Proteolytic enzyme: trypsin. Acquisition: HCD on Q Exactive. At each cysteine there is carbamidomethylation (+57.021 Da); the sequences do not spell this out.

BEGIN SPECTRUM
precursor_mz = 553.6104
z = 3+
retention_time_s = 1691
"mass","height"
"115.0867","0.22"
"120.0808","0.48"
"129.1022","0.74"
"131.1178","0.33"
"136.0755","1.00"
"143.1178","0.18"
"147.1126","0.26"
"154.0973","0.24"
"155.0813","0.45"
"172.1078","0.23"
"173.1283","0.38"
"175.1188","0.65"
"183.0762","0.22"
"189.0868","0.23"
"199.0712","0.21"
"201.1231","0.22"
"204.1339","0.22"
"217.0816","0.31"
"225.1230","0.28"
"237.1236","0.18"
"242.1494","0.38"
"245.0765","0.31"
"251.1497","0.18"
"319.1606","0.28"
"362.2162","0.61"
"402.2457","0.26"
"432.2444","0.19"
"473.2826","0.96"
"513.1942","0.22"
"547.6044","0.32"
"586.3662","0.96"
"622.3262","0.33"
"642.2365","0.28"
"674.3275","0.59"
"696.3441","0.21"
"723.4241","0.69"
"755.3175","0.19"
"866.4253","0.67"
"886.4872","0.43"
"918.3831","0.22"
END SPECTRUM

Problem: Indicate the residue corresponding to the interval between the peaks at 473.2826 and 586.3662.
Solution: Measured gap 113.0836 versus residue mass 113.0841: a match to leucine or isoleucine (L/I).

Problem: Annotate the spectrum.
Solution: [(136.0755, "Y immonium"), (172.1078, "a2"), (175.1188, "y1"), (183.0762, "b2-NH3"), (189.0868, "internal-SE-CO"), (199.0712, "internal-SE-H2O"), (217.0816, "internal-SE"), (245.0765, "internal-ED"), (251.1497, "internal-HL"), (362.2162, "y6++"), (402.2457, "y3"), (473.2826, "y4"), (513.1942, "b5-H2O"), (547.6044, "parent-H2O+++"), (586.3662, "y5"), (622.3262, "y10++"), (642.2365, "b6-H2O"), (723.4241, "y6"), (755.3175, "b7-H2O"), (886.4872, "y7"), (918.3831, "b8-H2O")]

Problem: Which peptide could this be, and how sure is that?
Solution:
1. QASEDELYHLAVQR 99%

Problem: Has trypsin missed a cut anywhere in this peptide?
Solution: No missed sites.

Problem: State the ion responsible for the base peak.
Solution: m/z 136.0755 = Y immonium; the immonium ion of tyrosine.

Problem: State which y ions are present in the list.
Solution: y1, y3, y4, y5, y6, y7 and y10.